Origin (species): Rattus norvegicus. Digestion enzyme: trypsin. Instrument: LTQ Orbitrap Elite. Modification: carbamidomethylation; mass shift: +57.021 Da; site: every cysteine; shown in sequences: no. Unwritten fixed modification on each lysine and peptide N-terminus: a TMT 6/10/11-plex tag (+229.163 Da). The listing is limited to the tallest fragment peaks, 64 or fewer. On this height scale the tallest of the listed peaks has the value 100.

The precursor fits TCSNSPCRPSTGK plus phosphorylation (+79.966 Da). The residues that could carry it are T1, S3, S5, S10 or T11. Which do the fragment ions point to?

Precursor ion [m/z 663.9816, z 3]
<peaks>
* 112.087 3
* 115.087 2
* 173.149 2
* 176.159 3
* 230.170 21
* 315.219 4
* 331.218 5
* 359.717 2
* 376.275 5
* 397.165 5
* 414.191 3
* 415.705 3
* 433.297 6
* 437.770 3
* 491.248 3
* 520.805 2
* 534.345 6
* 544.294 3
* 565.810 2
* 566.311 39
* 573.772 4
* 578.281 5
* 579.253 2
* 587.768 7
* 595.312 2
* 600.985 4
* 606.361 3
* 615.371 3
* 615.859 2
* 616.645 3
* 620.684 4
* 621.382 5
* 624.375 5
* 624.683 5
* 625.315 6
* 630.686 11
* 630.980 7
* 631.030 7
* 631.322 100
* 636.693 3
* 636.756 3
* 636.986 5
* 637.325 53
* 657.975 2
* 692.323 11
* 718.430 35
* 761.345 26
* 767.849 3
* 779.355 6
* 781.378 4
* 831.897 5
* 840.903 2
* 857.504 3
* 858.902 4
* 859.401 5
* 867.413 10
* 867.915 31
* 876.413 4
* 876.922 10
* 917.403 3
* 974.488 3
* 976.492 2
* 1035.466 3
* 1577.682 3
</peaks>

TCSNS(ph)PCRPSTGK, modified at S5. The assignment to S5 agrees with b3+ at 578.281 and b4+ at 692.323, while the assignment to S3 does not. With the modification on S5 there is a fit to b1+ at 331.218, b3+ at 578.281 and b4+ at 692.323; with it on T1 there is not. There is a fit between y8++ at 566.311, y4+ at 621.382 and y5+ at 718.430 and S5, and none between y8++ at 566.311, y4+ at 621.382 and y5+ at 718.430 and S10.

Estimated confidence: very high, 99%
Peaks accounted for:
* 112.09 = Imm-R-NH3
* 230.17 = cleaved tag
* 331.22 = b1+
* 359.72 = y5++
* 376.28 = y1+
* 414.19 = int(PCR)
* 433.30 = y2+
* 437.77 = y6++
* 491.25 = b2+
* 534.35 = y3+
* 566.31 = y8++
* 578.28 = b3+
* 587.77 = b8-H3PO4++
* 621.38 = y4+
* 631.32 = p-H3PO4+++
* 636.76 = b8++
* 657.98 = p-H2O+++
* 692.32 = b4+
* 718.43 = y5+
* 761.35 = b5-H3PO4+
* 781.38 = y12-H3PO4++
* 857.50 = y6-NH3+